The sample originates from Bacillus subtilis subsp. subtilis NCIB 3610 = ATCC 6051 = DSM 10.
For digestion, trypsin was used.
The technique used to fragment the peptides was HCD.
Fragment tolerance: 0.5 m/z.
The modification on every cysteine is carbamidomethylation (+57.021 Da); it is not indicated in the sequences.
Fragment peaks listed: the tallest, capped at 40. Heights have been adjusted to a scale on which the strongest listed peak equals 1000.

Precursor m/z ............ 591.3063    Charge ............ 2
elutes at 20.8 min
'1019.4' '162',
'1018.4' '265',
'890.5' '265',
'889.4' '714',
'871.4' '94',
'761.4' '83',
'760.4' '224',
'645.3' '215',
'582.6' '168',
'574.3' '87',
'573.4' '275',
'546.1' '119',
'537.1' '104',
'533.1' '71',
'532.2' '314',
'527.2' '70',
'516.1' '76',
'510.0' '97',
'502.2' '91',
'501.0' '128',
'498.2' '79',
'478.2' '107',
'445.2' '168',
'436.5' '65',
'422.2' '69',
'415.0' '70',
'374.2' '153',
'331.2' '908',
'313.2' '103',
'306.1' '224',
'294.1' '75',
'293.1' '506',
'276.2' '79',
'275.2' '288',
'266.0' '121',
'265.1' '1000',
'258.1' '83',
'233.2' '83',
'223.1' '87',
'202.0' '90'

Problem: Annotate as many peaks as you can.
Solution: [(275.2, "y2"), (374.2, "y3"), (445.2, "y4"), (532.2, "y5"), (645.3, "y6"), (760.4, "y7"), (889.4, "y8"), (1018.4, "y9"), (293.1, "b2"), (422.2, "b3"), (537.1, "b4"), (258.1, "y2-NH3"), (871.4, "y8-H2O"), (265.1, "a2"), (582.6, "precursor-H2O^2+"), (533.1, "y5 iso1"), (761.4, "y7 iso1"), (890.5, "y8 iso1"), (1019.4, "y9 iso1")]

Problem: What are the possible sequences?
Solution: YEEDISAVKK
Certainty: 0.99

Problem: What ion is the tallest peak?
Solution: The signal at m/z 265.1 corresponds to a2, namely the first 2 residues (YE), charge 1+, minus CO.

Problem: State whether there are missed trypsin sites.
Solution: The chain stayed uncut after K9, which makes 1.

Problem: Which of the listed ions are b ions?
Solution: b2, b3 and b4.